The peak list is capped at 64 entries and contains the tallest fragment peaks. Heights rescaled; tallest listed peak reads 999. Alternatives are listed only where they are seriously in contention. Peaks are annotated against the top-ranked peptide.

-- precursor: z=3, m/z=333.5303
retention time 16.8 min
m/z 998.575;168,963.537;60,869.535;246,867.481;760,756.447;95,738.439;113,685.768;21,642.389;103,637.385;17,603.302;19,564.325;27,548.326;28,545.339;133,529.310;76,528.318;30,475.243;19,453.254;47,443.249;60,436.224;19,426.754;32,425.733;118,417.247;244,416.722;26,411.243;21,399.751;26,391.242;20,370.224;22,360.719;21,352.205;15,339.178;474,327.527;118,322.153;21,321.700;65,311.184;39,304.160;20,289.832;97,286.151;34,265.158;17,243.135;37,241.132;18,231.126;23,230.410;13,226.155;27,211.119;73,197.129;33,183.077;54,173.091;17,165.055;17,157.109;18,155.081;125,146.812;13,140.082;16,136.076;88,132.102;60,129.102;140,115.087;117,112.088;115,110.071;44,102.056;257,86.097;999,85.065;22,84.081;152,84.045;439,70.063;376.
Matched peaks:
ion	m/z
y1	132.102
y3	417.247
y4	545.339
y5	642.389
y5(2+)	321.700
y6(2+)	399.751
y7	869.535
b6	738.439
b7	867.481
y2-H2O	243.135
y4-NH3	528.318
y6-NH3(2+)	391.242
y7-NH3(2+)	426.754
b2-H2O	183.077
b3-H2O	339.178
b4-H2O	436.224
b5-H2O	564.325
b6-H2O(2+)	360.719
b7-NH3(2+)	425.733
a1	102.056
a2	173.091
precursor-H2O(3+)	327.527
precursor	998.575
internal PK	226.155
internal RE	286.151
imm. P	70.063
imm. E-H2O	84.045
imm. K-NH3	84.081
imm. L/I	86.097
imm. R-NH3	112.088
Candidate: EARPKREL
Confidence: 99%
Modified residues: none | Elemental formula: C42H75N15O13 | Share of listed intensity explained: 78% | Protein: E3 ubiquitin-protein ligase BRE1B (RNF40, O75150) | Protein positions: 607-614 | Taxon: Homo sapiens | Neutral mass: 997.569 Da | Order taken from the database: none

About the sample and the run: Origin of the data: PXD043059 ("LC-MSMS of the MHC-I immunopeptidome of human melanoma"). This one is from Homo sapiens. Experimental condition: extract: MHC class I immunoprecipitated peptides. Measurement was carried out with no protease digestion. The spectra were recorded on orbitrap.